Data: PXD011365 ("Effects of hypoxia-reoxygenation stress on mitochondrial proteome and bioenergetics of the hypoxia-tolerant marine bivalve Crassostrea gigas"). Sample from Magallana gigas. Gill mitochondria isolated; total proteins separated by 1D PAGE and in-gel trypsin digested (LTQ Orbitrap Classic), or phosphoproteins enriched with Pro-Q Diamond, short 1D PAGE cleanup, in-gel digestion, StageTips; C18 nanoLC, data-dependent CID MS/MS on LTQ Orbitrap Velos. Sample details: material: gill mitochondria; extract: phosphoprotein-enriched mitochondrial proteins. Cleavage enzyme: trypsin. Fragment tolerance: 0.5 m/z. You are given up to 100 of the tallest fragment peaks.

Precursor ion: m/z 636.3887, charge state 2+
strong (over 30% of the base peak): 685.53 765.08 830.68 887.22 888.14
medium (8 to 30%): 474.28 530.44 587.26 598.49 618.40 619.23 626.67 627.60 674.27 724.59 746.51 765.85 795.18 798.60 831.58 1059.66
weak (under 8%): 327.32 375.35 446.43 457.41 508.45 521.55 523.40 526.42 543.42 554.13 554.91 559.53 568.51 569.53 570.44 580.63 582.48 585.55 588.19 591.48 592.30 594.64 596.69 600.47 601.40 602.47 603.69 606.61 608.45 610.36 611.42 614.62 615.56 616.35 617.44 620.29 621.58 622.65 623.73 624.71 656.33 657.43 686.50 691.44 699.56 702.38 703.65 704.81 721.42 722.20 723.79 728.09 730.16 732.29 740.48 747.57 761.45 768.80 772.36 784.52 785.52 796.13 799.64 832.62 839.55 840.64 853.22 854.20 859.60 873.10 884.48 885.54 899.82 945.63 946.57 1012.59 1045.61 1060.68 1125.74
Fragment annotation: 598.49: y5; 685.53: y6 +S; 798.60: y7 +L; 945.63: y8 +F; 1059.66: y9 +N; 530.44: y9++; 327.32: b3 +VIN; 474.28: b4 +F; 587.26: b5 +L; 674.27: b6 +S; 884.48: b8 +PL; 1012.59: b9 +Q; 1125.74: b10 +I; 570.44: b5-NH3; 627.60: precursor-H2O++; 588.19: b5 isotope; 686.50: y6 isotope; 799.64: y7 isotope; 946.57: y8 isotope; 1060.68: y9 isotope
Top candidate: VINFLSPLQIK
Assignment confidence: 0.99
Chemical formula: C61H102N14O15
Calculated mass: 1270.7649 Da
Precursor error: -1.6 ppm
Share of listed intensity explained: 31%
Cleavages seen: 8 of 10
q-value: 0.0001
Order taken from the database: V1-I2, P7-L8